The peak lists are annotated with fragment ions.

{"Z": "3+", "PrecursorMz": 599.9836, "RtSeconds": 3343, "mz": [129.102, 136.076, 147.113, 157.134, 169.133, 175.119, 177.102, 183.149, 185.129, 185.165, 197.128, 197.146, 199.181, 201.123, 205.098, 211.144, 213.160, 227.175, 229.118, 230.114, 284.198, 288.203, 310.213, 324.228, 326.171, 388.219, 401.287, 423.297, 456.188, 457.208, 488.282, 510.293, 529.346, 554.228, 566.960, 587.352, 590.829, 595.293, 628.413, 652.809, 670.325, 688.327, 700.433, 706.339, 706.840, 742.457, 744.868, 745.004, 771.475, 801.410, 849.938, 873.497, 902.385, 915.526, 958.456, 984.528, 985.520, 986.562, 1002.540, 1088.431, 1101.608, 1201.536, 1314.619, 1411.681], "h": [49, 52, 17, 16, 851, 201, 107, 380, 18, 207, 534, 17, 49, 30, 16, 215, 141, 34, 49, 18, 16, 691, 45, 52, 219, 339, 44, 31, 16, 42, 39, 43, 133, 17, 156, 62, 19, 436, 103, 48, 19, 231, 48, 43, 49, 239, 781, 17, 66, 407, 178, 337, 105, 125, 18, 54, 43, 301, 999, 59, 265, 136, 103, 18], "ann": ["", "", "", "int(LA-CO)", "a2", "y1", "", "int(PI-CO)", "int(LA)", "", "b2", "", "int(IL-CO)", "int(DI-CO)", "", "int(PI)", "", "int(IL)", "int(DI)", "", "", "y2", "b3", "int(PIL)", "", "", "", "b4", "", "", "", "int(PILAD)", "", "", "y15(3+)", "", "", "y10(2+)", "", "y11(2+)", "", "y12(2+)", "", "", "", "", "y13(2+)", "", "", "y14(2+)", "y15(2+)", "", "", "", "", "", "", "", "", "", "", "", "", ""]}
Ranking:
- VPILADVRDESAEDIR: 0.99
Mods: none
Molecular formula: C76H128N22O28
Error: +1.2 ppm
Explained intensity: 54%
Backbone bonds with an ion: 8 of 15
Protein match: DNA topoisomerase 4 subunit A (parC, A1B539)
Location: 298-313
Protein's organism: Paracoccus denitrificans
Neutral mass: 1796.929 Da
Residues the ladder does not order: V7-D14

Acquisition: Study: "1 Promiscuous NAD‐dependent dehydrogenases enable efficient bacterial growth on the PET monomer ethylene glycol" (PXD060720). The sample under study is from Paracoccus denitrificans SD1. Recorded for this sample: material: cells. Peptides were produced with trypsin as the protease. Instrument used: Orbitrap Exploris 480. Fragmentation used: HCD.